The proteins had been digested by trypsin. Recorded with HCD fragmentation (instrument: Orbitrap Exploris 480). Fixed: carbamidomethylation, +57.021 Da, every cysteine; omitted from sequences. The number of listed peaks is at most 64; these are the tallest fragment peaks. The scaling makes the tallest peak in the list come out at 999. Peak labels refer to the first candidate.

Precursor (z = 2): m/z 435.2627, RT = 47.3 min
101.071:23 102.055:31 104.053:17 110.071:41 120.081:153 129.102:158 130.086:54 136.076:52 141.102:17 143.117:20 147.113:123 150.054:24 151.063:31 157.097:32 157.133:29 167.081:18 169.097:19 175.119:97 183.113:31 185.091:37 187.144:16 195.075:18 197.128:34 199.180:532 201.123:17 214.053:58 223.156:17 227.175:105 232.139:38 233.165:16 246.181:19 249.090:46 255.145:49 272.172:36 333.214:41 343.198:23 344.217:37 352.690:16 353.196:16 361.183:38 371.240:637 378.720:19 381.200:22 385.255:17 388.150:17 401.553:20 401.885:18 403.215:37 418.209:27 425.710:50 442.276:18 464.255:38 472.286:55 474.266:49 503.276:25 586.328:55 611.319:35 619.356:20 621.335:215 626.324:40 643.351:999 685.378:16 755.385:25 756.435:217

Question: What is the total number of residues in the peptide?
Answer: It has 8 residues.

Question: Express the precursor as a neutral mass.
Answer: 868.511 Da; that is (m/z − 1.00728) times 2.

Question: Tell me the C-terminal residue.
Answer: R = arginine.

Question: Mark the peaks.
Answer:
  175.119 y1 +R
  272.172 y2 +P
  385.255 y3 +L
  472.286 y4 +S
  586.328 y5 +N
  643.351 y6 +G
  756.435 y7 +I
  378.720 y7^2+
  227.175 b2 +II
  255.145 y2-NH3
  626.324 y6-NH3
  199.180 a2
  183.113 int(SL-H2O)
  201.123 int(SL)

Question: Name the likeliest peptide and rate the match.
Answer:
1) IIGNSLPR [firm]

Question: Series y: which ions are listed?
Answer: y1, y2, y3, y4, y5, y6 and y7.

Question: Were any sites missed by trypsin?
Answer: Zero missed sites.

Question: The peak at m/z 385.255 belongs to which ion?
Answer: At m/z 385.255: y3, corresponding to the last 3 residues (LPR), charge 1+.

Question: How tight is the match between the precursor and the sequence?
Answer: Computed m/z 435.2638, giving -2.5 ppm error.